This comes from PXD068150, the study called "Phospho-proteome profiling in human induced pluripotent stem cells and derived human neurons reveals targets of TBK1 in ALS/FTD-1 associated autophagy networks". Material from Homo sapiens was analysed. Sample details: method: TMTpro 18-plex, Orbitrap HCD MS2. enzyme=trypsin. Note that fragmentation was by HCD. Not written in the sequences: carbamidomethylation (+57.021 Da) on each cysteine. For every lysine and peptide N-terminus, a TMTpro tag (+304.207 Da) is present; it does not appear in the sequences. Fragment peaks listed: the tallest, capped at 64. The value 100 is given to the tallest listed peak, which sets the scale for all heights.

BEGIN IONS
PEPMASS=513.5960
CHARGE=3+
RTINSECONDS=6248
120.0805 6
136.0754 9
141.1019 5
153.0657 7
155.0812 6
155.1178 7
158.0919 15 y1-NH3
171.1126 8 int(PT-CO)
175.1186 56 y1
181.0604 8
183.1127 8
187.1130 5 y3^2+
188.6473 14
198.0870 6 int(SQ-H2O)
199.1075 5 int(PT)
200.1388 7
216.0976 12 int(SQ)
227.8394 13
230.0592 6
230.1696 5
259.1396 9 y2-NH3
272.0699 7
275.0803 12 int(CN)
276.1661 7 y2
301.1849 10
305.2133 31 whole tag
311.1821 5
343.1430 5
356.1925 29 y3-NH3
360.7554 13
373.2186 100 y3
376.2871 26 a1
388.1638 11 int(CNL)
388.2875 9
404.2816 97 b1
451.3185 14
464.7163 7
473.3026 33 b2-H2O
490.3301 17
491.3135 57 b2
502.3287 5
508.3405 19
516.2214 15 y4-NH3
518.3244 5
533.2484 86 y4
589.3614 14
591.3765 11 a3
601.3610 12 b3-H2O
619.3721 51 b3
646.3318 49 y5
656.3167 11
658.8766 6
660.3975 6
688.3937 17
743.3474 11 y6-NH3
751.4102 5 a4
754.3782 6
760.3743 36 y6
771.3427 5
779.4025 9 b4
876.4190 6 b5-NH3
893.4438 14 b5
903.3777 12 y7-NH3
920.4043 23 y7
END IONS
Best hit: VSQCNLCPTR
Posterior probability: 99%
Could also be: n/a
Formula: C56[13C]7H108N18[15N]2O20S2; Monoisotopic mass: 1537.7666 Da; Bond coverage: 9 of 9; Taxon: Homo sapiens; Order not fixed by the main ion series: none